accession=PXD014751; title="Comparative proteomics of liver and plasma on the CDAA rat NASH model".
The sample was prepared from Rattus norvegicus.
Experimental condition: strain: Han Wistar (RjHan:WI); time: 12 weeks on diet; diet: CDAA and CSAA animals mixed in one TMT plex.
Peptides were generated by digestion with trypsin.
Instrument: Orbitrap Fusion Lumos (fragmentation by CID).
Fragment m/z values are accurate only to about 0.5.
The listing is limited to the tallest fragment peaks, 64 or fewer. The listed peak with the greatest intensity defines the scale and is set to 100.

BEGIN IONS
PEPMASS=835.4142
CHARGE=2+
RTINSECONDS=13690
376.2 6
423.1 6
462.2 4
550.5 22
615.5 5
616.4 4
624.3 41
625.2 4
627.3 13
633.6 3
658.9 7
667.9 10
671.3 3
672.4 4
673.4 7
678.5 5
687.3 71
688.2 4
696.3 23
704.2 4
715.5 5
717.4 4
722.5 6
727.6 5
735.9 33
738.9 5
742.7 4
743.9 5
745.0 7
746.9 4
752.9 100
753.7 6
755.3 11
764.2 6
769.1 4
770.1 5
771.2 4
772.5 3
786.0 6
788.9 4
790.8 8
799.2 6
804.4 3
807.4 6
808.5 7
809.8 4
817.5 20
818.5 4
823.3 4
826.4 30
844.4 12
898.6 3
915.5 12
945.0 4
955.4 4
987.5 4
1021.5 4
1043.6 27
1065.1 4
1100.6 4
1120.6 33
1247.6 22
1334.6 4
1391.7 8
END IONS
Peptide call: [+229.1629]-AVEDAEAQGFSGLF
Probability: 0.99
Modified residues: a TMT 6/10/11-plex tag on the N-terminus | Molecular formula: C72[13C]4H113N16[15N]O25 | Theoretical neutral mass: 1668.8198 Da | Precursor error: -3.6 ppm | Cleavages seen: 8 of 13 | From protein: Vacuolar protein sorting-associated protein 18 homolog (Vps18, F7F0E9) | Residues: 235-248 | Species: Rattus norvegicus | Residues whose order the peaks leave open: A1-A5, L13-F14
Ions assigned:
687.3 → a5
826.4 → y8 or b6-H2O
1043.6 → b8
1247.6 → b10
627.3 → y6
915.5 → b7
844.4 → b6
755.3 → y7
1391.7 → b12
423.1 → y4
715.5 → b5
1334.6 → b11
955.4 → y9
1100.6 → b9